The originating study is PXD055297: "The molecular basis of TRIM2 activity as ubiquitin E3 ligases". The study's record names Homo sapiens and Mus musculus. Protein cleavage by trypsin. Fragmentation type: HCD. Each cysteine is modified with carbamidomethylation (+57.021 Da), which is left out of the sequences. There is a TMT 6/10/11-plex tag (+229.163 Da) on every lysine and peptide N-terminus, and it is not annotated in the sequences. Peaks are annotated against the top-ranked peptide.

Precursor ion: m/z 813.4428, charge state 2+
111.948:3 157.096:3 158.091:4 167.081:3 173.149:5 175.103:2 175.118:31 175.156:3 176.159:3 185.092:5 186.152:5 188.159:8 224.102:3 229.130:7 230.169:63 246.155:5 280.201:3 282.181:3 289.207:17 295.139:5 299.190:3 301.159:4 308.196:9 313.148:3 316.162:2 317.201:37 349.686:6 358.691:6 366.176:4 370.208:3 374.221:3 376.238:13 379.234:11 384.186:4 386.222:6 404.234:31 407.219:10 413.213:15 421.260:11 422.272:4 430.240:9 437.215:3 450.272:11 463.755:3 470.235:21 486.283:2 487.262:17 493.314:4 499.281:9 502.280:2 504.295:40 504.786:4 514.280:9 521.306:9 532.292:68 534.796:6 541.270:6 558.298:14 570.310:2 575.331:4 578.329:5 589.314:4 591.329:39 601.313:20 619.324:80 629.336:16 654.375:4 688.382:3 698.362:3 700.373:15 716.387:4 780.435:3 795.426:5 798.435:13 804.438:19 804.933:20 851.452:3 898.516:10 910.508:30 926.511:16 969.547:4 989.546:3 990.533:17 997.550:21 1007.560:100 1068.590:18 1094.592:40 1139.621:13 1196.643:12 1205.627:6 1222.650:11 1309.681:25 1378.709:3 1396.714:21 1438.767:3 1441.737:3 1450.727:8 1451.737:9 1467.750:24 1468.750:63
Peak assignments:
175.118 y1
246.155 y2
430.240 y4
487.262 y5
558.298 y6
629.336 y7
700.373 y8
910.508 y10
1007.560 y11
1094.592 y12
1222.650 y13
1309.681 y14
317.201 b1
404.234 b2
532.292 b3
619.324 b4
926.511 b7
997.550 b8
1068.590 b9
1139.621 b10
1196.643 b11
158.091 y1-NH3
229.130 y2-NH3
316.162 y3-NH3
413.213 y4-NH3
470.235 y5-NH3
541.270 y6-NH3
989.546 y11-H2O
990.533 y11-NH3
1205.627 y13-NH3
386.222 b2-H2O
514.280 b3-H2O
601.313 b4-H2O
698.362 b5-H2O
795.426 b6-H2O
289.207 a1
376.238 a2
591.329 a4
898.516 a7
804.438 p-H2O^2
804.933 p-NH3^2
157.096 int SP-CO
167.081 int SP-H2O
185.092 int SP
282.181 int PLA
295.139 int QSP-H2O
308.196 int PPL
313.148 int QSP
379.234 int PPLA
450.272 int PPLAA
521.306 int PPLAAA
230.169 whole tag
Likeliest peptide: SSQSPPLAAAGPSAR [high, 99%]
Modified residues: only the fixed ones
Elemental formula: C66[13C]4H117N20[15N]O23
Monoisotopic mass: 1624.8736 Da